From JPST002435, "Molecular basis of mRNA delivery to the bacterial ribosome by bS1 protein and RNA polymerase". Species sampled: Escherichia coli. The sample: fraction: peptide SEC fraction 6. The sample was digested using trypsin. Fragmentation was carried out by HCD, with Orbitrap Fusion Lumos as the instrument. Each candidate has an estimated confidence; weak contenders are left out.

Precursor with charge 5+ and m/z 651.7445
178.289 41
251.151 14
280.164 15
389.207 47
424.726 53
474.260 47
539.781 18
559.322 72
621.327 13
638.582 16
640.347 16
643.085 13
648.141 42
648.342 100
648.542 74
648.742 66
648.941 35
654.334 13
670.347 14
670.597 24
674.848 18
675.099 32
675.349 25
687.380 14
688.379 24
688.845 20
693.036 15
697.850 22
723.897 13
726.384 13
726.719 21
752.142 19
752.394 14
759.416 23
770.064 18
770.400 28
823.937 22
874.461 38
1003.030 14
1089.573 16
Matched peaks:
559.322,y5
280.164,y5^2+
687.380,y6 +Q
688.379,y12^2+
723.897,y13^2+ +A
759.416,y14^2+ +A
823.937,y15^2+ +E
874.461,y16^2+ +T
1003.030,y19^2+ +GSL
726.384,y21^3+ +TA
770.064,y22^3+ +M
251.151,b2 +HI
640.347,b5 +EIF
389.207,b6^2+ +H
424.726,b7^2+ +A
474.260,b8^2+ +V
539.781,b9^2+ +M
654.334,b12^2+ +TAG
697.850,b13^2+ +S
688.845,b13-H2O^2+
648.141,precursor-H2O^5+
648.342,precursor-NH3^5+
648.542,precursor-NH3^5+ isotope
648.742,precursor-NH3^5+ 2nd isotope
648.941,precursor-NH3^5+ 3rd isotope
726.719,y21^3+ isotope
770.400,y22^3+ isotope
Candidate: HIEIFHAVMTAGSLTEAAHLLHTSQPTVSR
Probability correct: 0.99
Lower-ranked matches: nothing close
Modifications: none; Formula: C143H228N42O43S; Monoisotopic mass: 3253.6666 Da; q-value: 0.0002; From protein: Transcriptional activator protein LysR (lysR, P03030); Residues: 8-37; Observed mass: 3253.686 Da